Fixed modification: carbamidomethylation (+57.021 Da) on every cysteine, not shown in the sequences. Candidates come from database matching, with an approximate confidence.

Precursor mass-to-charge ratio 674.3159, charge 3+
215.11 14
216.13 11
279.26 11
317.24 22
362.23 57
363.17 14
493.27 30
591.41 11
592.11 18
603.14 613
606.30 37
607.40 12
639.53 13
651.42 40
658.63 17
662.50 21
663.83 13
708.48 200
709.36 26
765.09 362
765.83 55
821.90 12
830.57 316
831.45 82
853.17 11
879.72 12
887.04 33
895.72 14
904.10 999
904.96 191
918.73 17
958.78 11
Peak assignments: [(651.42, "y10++"), (708.48, "y11++ +N"), (765.09, "y12++ +L"), (830.57, "y13++ +M"), (904.10, "y14++ +F"), (603.14, "y14+++"), (362.23, "b3 +DVF"), (493.27, "b4 +M"), (606.30, "b5 +L"), (363.17, "b3 13C"), (607.40, "b5 13C")]
Match: DVFMLNDDELYESFKR 90%
PTMs: none; Calculated mass: 2019.9248 Da; Error: +0.5 ppm; Bond coverage: 5 of 15; Neutral mass: 2019.926 Da; Order not shown by the fragments: D1-V2, D7-R16

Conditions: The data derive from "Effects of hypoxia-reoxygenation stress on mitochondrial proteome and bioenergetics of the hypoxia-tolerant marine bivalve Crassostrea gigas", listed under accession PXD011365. Species sampled: Magallana gigas. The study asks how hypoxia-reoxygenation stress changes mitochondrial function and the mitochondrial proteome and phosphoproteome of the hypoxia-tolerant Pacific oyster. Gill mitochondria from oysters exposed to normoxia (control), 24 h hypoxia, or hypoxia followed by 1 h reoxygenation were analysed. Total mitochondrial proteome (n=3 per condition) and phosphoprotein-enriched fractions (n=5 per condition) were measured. Recorded for this sample: material: gill mitochondria; extract: phosphoprotein-enriched mitochondrial proteins. The proteins were cleaved with trypsin. The fragment scans are low resolution (about ±0.5 m/z).